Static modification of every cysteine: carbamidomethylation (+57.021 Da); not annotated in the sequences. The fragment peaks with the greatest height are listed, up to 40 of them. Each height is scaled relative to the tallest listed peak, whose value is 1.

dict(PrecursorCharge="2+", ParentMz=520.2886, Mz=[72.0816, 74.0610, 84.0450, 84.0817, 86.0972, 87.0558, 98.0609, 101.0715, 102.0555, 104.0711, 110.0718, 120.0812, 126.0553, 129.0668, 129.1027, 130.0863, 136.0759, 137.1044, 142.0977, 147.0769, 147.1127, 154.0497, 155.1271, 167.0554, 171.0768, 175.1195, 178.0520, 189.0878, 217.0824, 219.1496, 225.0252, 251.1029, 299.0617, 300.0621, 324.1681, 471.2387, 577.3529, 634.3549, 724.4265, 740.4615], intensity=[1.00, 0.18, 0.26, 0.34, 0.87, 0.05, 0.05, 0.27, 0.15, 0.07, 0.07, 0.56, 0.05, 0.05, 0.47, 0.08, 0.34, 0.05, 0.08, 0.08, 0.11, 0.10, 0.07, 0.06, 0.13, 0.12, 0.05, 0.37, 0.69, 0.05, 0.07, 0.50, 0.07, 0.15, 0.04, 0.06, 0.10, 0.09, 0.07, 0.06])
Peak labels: no assignments
First choice: unknown

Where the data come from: Digestion enzyme: trypsin. The peptides were measured on Q Exactive Plus. Fragment m/z values are singly charged equivalents where a charge could be assigned, and as recorded otherwise.